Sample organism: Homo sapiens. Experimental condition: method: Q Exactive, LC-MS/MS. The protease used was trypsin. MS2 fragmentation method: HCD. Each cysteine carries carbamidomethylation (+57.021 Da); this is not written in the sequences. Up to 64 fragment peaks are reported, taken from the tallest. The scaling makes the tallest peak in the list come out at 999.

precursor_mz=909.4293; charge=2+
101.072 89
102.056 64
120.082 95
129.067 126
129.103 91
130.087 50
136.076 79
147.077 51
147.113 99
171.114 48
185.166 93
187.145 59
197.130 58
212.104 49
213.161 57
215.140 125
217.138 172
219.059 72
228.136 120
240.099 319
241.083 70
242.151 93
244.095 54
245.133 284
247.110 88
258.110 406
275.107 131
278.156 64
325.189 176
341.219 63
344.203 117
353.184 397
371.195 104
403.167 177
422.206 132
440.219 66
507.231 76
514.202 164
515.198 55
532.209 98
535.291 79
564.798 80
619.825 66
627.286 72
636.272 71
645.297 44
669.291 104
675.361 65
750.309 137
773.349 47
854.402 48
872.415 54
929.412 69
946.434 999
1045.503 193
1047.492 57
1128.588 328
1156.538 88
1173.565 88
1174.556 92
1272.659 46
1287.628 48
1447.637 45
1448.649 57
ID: EQICLQ(+0.98)VPVNENDMK
Reliability: 0.99
Modifications: deamidation on Q6
Chemical formula: C75H124N20O28S2
Error: +5.8 ppm
Protein match: 5-formyltetrahydrofolate cyclo-ligase (MTHFS, P49914)
Position in protein: 177-191
Organism: Homo sapiens
Residues whose order the peaks leave open: E1-Q2, P8-V9, N12-D13
Explained peaks:
101.072 89 imm. Q
102.056 64 a1
120.082 95 ?
129.067 126 ?
129.103 91 y1-H2O
130.087 50 y1-NH3
136.076 79 ?
147.077 51 ?
147.113 99 y1
171.114 48 ?
185.166 93 ?
187.145 59 ?
197.130 58 internal-VP
212.104 49 ?
213.161 57 ?
215.140 125 ?
217.138 172 ?
219.059 72 ?
228.136 120 ?
240.099 319 b2-H2O
241.083 70 b2-NH3
242.151 93 internal-QI
244.095 54 internal-NE
245.133 284 ?
247.110 88 ?
258.110 406 b2
275.107 131 ?
278.156 64 y2
325.189 176 ?
341.219 63 ?
344.203 117 ?
353.184 397 b3-H2O
371.195 104 b3
403.167 177 internal-CLQ(+0.98)
422.206 132 ?
440.219 66 internal-PVNE
507.231 76 y4
514.202 164 b4-NH3
515.198 55 ?
532.209 98 ?
535.291 79 ?
564.798 80 ?
619.825 66 ?
627.286 72 b5-NH3
636.272 71 y5
645.297 44 ?
669.291 104 internal-PVNEND
675.361 65 ?
750.309 137 y6
773.349 47 b6
854.402 48 b7-H2O
872.415 54 b7
929.412 69 y8-NH3
946.434 999 y8
1045.503 193 y9
1047.492 57 ?
1128.588 328 ?
1156.538 88 y10-H2O
1173.565 88 ?
1174.556 92 y10
1272.659 46 ?
1287.628 48 y11
1447.637 45 y12
1448.649 57 y12 isotope